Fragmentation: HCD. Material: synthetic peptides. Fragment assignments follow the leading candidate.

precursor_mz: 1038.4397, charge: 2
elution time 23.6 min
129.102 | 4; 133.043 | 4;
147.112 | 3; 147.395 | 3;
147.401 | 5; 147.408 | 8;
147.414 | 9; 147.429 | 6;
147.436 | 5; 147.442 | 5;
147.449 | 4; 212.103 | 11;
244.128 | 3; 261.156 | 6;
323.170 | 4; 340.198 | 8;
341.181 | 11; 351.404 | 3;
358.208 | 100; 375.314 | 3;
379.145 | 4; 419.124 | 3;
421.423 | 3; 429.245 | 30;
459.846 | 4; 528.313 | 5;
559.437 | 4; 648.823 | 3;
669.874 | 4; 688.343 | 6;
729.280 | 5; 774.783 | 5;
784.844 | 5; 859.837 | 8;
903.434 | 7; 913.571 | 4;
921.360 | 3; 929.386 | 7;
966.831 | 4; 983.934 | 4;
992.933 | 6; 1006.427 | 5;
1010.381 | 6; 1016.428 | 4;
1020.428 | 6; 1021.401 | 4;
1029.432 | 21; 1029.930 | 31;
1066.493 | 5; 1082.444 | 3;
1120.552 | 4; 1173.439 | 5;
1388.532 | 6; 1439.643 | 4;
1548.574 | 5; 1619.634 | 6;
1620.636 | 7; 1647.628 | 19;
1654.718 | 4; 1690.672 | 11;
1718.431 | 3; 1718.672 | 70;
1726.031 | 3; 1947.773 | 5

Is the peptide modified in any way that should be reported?
Yes, report carbamidomethylation on C3, carbamidomethylation on C7 and carbamidomethylation on C13.

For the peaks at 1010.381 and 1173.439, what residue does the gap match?
The residue matching the gap of 163.058 is tyrosine (Y), residue mass 163.063.

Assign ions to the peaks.
y1 at 147.112 | y2 at 261.156 | y3 at 358.208 | y4 at 429.245 | y5 at 528.313 | y6 at 688.343 | y9 at 903.434 | y10 at 1066.493 | y13 at 1439.643 | y14 2+ at 784.844 | y16 2+ at 929.386 | b3 at 379.145 | b8 at 1010.381 | b9 at 1173.439 | b12 at 1388.532 | b13 at 1548.574 | b13 2+ at 774.783 | b14 at 1647.628 | b15 at 1718.672 | b15 2+ at 859.837 | y1-H2O at 129.102 | y2-NH3 at 244.128 | y3-H2O at 340.198 | y3-NH3 at 341.181 | a14 at 1619.634 | a15 at 1690.672 | parent-H2O 2+ at 1029.432 | parent-NH3 2+ at 1029.930 | internal PN at 212.103 | internal C(+57.02)EE at 419.124 | imm(C(cam)) at 133.043 | a14 M+1 at 1620.636

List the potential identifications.
AFC(+57.02)EEGC(+57.02)RYGGTC(+57.02)VAPNK
How sure: confident
Runners-up: nothing close

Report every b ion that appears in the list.
b3, b8, b9, b12, b13, b14 and b15.

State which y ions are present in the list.
y1, y2, y3, y4, y5, y6, y9, y10, y13, y14 and y16.

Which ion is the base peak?
Ion y3 is the peak at m/z 358.208: the last 3 residues (PNK), charge 1+.